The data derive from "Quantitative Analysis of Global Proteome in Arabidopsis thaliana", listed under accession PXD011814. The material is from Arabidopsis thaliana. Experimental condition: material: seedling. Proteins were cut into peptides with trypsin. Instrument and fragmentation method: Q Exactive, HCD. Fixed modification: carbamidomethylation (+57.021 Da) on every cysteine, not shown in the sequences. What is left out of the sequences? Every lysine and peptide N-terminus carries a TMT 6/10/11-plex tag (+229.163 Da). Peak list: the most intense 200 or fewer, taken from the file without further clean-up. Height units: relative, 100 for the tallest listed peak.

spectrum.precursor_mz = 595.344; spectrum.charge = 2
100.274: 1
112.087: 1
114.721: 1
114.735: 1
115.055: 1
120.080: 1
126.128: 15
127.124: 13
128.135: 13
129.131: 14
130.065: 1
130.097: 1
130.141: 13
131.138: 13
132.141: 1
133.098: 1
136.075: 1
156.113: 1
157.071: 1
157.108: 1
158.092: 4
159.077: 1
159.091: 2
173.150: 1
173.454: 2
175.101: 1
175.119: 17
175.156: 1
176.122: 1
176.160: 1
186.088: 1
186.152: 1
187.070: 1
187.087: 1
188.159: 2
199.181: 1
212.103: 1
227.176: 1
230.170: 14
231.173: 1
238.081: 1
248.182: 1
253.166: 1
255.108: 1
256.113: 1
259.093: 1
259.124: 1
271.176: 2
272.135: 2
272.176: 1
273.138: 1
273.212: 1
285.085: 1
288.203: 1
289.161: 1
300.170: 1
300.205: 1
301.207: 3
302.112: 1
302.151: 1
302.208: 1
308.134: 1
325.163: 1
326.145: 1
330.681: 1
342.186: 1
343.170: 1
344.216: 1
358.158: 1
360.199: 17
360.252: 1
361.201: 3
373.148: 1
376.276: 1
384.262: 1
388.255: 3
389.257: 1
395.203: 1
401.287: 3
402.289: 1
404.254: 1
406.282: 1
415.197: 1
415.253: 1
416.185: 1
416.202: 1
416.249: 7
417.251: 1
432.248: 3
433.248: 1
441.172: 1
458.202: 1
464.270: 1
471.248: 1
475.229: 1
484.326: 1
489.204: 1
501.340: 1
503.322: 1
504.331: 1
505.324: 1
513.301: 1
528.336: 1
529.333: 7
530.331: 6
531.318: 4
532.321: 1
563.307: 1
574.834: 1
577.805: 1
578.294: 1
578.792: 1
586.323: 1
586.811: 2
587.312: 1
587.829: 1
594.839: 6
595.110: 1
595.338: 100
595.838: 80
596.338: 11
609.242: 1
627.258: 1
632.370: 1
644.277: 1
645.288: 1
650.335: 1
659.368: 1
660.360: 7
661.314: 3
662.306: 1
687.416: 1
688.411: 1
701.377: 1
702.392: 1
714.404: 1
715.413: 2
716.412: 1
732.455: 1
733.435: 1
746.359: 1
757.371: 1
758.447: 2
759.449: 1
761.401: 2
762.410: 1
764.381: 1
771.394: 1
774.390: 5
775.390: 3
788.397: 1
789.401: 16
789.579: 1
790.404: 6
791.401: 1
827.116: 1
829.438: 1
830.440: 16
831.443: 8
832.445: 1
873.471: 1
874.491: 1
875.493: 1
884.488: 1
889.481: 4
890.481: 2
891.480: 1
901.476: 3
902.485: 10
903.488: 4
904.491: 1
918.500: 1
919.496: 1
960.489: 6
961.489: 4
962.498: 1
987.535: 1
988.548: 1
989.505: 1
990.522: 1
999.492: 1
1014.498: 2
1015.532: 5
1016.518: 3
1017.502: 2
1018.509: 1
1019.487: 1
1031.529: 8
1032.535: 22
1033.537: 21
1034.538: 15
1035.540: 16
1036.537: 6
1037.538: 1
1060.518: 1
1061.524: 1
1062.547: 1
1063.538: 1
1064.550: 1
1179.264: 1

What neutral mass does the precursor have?
Neutral mass = 2 × (m/z − 1.00728) = 1188.673 Da.

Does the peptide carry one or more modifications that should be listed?
No, none to report.

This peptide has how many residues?
8 residues.

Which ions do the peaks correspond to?
112.09 -> immonium R-NH3; 126.13 -> reporter ion; 127.12 -> reporter ion; 128.14 -> reporter ion; 129.13 -> reporter ion; 130.14 -> reporter ion; 131.14 -> reporter ion; 132.14 -> reporter ion isotope; 157.11 -> y1-H2O+; 158.09 -> y1-NH3+; 175.12 -> y1+; 176.12 -> y1+ isotope; 230.17 -> intact tag; 231.17 -> intact tag isotope; 271.18 -> y2-NH3+; 273.21 -> a1+; 288.20 -> y2+; 301.21 -> b1+; 302.21 -> b1+ isotope; 358.16 -> int VEE; 384.26 -> y3-NH3+; 401.29 -> y3+; 402.29 -> y3+ isotope; 404.25 -> a2+; 432.25 -> b2+; 433.25 -> b2+ isotope; 471.25 -> int VEEL; 489.20 -> int MVEE; 503.32 -> a3+; 513.30 -> b3-H2O+; 531.32 -> b3+; 532.32 -> b3+ isotope; 659.37 -> y5+; 660.36 -> b4+; 758.45 -> y6+; 759.45 -> y6+ isotope; 761.40 -> a5+; 762.41 -> a5+ isotope; 771.39 -> b5-H2O+; 789.40 -> b5+; 790.40 -> b5+ isotope; 791.40 -> b5+ 2nd isotope; 874.49 -> a6+; 875.49 -> a6+ isotope; 889.48 -> y7+; 890.48 -> y7+ isotope; 891.48 -> y7+ 2nd isotope; 902.49 -> b6+; 903.49 -> b6+ isotope; 904.49 -> b6+ 2nd isotope

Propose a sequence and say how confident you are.
#1 AMVEELLR	0.99
Further peaks fit a co-eluting peptide: WIWDANR (2+, m/z 595.32): 289.16 -> y2+; 360.20 -> y3+; 475.23 -> y4+; 529.33 -> b2+; 715.41 -> b3+; 774.39 -> y6+; 830.44 -> b4+; 901.48 -> b5+